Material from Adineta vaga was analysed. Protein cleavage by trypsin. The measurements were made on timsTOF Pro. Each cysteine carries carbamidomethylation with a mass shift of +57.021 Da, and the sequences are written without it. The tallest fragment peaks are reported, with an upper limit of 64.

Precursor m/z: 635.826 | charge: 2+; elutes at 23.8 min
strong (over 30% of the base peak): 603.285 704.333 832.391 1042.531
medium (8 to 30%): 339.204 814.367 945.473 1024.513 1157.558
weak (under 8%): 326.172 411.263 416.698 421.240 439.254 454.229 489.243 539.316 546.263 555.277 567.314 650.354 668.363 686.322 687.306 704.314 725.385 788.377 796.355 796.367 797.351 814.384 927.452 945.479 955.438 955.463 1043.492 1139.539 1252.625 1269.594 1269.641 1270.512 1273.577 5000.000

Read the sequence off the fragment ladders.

The precursor at m/z 635.826, charge 2+, has a neutral mass of 1269.637 Da.

y series, reading in from the C-terminus, initial value water plus a proton (19.018):
y ion 489.243: +470.225 = an open gap
y ion 546.263: +57.020 = G
y ion 603.285: +57.022 = G
y ion 704.333: +101.048 = T
y ion 832.391: +128.058 = Q
y ion 945.473: +113.082 = L/I
y ion 1042.531: +97.058 = P
y ion 1157.558: +115.027 = D
Final y -> MH+: 113.09 = L/I

Here is the b series, read from the N-terminus and starting from a proton (1.007):
b ion 326.172: +325.165 = an open gap
b ion 439.254: +113.082 = L/I
b ion 567.314: +128.060 = Q
b ion 668.363: +101.049 = T
b ion 725.385: +57.022 = G

Putting the steps together: LDPLQTGG[470.225 Da]. This is not a full sequence. Read L as L or I.

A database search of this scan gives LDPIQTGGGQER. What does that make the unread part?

GQER accounts for the 470.225 gap (calc. 470.224).
Calculated mass 1269.631 Da; observed 1269.637 Da.

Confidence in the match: 0.99
Assignments: y10 (1042.531), y8 (832.391), y7 (704.333), y6 (603.285), y10-H2O (1024.513), y9 (945.473), y11 (1157.558), internal PIQ (339.204), y5 (546.263), b3 (326.172), b6 (668.363), b4 (439.254), y8-H2O (814.384), b5 (567.314), a4 (411.263), internal DPIQ (454.229), y4 (489.243), y11-H2O (1139.539), y7-NH3 (687.306), b4-H2O (421.240), y8^2 (416.698), a5 (539.316), y7-H2O (686.322), b7 (725.385), b6-H2O (650.354)